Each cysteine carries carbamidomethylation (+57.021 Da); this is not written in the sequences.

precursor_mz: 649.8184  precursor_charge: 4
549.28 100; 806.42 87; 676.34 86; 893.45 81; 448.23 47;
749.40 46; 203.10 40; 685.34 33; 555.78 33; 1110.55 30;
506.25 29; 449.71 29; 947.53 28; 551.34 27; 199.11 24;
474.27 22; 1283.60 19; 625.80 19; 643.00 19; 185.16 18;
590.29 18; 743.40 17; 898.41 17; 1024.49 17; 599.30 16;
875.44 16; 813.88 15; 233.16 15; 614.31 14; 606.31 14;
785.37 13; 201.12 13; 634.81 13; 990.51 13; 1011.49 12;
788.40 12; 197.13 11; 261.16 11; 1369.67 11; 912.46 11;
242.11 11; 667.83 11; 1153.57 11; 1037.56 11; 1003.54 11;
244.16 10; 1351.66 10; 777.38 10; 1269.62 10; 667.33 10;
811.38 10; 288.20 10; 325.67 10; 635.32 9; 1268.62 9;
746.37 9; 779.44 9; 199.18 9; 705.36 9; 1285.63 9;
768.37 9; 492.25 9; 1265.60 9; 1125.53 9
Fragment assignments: y2 +LR (288.20), y3 +C (448.23), y4 +T (549.28), y5 2+ +T (325.67), y6 +V (749.40), y7 +G (806.42), y8 +S (893.45), y9 +M (1024.49), y10 +T (1125.53), y12 +SA (1283.60), b2 +TT (203.10), y7-H2O (788.40), y8-H2O (875.44), y12-H2O (1265.60)
Best match: TTPTYGDLN[Deamidated]HLVSATMSGVTTCLR
P(correct): 45%
Alternatives: TTPTYGDLNHLVSATMSGVTTCLR selected as M+1 (confidence 45%)
Either deamidation, or the instrument picked a heavier isotope.
Measured neutral mass: 2595.244 Da

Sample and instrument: The sample was prepared from Homo sapiens. A methods benchmark asking whether a fast online 2D SCX-RP UHPLC-MS/MS workflow can match or beat long-gradient 1D RP UHPLC-MS/MS for proteome coverage, given total analysis time and sample amount. A human cell lysate digest was analysed by 1D runs with gradients from 45 to 600 min in triplicate, and by 2D runs with short or long gradients over SCX salt-step fractions. Fragmentation used: HCD.